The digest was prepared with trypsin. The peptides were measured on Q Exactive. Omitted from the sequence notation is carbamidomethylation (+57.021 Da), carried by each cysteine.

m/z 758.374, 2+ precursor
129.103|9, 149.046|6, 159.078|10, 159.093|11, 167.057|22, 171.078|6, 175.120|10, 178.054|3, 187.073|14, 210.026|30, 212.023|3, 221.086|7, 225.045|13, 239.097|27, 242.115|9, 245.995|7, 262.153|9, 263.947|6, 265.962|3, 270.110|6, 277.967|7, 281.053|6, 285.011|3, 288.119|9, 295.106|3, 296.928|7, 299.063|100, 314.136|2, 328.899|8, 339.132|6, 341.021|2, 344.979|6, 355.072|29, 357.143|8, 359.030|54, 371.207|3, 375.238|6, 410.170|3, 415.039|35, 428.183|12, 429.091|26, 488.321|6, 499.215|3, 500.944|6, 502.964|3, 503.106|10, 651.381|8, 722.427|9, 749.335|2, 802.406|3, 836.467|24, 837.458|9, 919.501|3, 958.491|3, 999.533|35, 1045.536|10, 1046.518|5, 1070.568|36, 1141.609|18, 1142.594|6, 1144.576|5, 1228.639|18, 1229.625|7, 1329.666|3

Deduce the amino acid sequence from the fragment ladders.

Precursor record: m/z 758.374 | charge 2+ | neutral mass 1514.733 Da.

Here is the y series, read from the C-terminus and starting from water plus a proton (19.018):
y1 175.120: +156.102 = R
y2 262.153: +87.033 = S
y3 375.238: +113.085 = L/I
y4 488.321: +113.083 = L/I
y5 651.381: +163.060 = Y
y6 722.427: +71.046 = A
y7 836.467: +114.040 = N
y8 999.533: +163.066 = Y
y9 1070.568: +71.035 = A
y10 1141.609: +71.041 = A
y11 1228.639: +87.030 = S
Delta (MH+ - last y): 287.10 = a stretch of undetermined residues

Stepping through the b ions from the N-terminus, beginning from a proton (1.007):
b ion 187.073: +186.066 = a gap (could be W, or A + D, or E + G, in either order)
b ion 288.119: +101.046 = T

These singly charged ions give only part of the sequence: [186.066]TSAAYNAYLLSR. I and L are not distinguished.

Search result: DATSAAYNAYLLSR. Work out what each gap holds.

186.066 = DA (calculated 186.064)
Total: 1514.737 Da calculated, 1514.733 Da from the precursor.

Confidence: confident
Ions assigned:
1070.568,y9
999.533,y8
836.467,y7
1228.639,y11
1141.609,y10
187.073,b2
428.183,b5-18
159.078,a2
175.120,y1
722.427,y6
288.119,b3
262.153,y2
357.143,b4-18
651.381,y5
270.110,b3-18
488.321,y4
375.238,y3
499.215,b6-18